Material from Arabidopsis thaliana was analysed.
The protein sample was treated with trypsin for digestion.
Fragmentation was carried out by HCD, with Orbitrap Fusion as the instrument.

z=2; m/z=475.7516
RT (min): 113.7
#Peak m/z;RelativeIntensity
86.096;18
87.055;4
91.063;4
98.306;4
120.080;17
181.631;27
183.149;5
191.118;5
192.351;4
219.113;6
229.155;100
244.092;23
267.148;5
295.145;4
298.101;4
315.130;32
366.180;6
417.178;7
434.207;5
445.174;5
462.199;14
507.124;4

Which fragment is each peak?
229.155 → y_2
244.092 → b_2
315.130 → b_3
462.199 → b_4
298.101 → b_3-NH3
445.174 → b_4-NH3
87.055 → a_1
434.207 → a_4
191.118 → AF-CO internal
219.113 → AF internal
267.148 → FF-CO internal
295.145 → FF internal
366.180 → AFF internal
86.096 → imm. L/I
120.080 → imm. F

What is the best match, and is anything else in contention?
1. NEAFFIPL, 95%

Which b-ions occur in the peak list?
b2, b3 and b4.

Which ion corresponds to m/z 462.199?
At m/z 462.199: b_4, corresponding to the first 4 residues (NEAF), charge 1+.

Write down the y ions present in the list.
y2.